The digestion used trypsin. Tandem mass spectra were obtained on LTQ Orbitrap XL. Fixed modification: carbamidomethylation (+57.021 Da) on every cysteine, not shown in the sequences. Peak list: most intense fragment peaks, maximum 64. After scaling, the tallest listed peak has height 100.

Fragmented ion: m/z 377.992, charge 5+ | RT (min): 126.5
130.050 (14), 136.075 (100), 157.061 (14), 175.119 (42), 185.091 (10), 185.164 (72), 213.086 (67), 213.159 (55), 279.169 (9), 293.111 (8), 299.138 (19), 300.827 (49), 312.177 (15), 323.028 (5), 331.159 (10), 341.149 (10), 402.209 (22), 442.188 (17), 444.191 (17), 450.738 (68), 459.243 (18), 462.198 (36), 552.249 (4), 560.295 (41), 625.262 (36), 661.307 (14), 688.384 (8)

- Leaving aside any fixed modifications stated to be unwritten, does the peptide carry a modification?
  No, none.

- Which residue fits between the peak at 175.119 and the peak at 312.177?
  Spacing 137.058 -> histidine (H), residue mass 137.059.

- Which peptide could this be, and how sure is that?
  TQHFFLPDPDKTFHR
ID confidence: very high, 99%

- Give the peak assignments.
  y1	175.119
b2-NH3	213.086
y7+++	300.827
y2	312.177
b5++	331.159
y6++	402.209
y7++	450.738
y3	459.243
y4	560.295
b5	661.307
y5	688.384

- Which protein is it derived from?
  Peptidase (ydcP, Q88H64), residues 280 to 294.

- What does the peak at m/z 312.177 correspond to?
  m/z 312.177, ion y2, the last 2 residues (HR), charge 1+.

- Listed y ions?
  y1, y2, y3, y4, y5, y6 and y7.

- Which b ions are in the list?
  b5.